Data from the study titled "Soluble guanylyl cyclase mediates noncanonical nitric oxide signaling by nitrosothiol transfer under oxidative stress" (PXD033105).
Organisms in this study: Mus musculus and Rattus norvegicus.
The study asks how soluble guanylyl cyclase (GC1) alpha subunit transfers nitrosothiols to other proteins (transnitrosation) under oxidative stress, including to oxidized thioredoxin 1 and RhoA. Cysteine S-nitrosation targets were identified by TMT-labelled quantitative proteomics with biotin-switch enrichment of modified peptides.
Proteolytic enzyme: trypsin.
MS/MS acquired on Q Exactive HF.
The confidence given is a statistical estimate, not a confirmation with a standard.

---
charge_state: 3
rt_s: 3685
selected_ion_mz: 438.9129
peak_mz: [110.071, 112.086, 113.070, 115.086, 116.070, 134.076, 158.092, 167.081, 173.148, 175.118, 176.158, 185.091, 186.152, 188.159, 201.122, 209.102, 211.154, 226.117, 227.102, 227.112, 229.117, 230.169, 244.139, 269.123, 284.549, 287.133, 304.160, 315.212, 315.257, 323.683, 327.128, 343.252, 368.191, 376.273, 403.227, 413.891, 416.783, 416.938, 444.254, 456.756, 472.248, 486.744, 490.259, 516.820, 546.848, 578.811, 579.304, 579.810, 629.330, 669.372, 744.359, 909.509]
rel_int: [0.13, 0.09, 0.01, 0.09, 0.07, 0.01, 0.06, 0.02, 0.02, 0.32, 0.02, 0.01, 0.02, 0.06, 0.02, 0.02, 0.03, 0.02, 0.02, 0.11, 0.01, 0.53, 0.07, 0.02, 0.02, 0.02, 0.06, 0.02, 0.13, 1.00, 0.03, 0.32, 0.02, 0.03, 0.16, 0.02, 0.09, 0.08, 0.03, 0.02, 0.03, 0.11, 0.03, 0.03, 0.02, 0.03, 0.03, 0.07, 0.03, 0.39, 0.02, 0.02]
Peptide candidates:
* [TMT6plex]-LPNDSRVER	very strong
Share of listed intensity explained: 74% | Backbone bonds with an ion: 5 of 8 | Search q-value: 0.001 | Observed mass: 1313.717 Da | Order not fixed by the main ion series: P2-D4, S5-R6
Peak annotations: 175.118 is y1, 304.160 is y2, 403.227 is y3, 323.683 is y5++, 486.744 is y8++, 343.252 is b1, 669.372 is b4, 456.756 is b6++, 158.092 is y1-NH3, 287.133 is y2-NH3, 629.330 is y5-NH3, 744.359 is y6-NH3, 315.257 is a1, 201.122 is internal VE-CO, 229.117 is internal VE, 244.139 is internal SR, 327.128 is internal PND, 472.248 is internal SRVE, 112.086 is immonium R-NH3, 230.169 is cleaved tag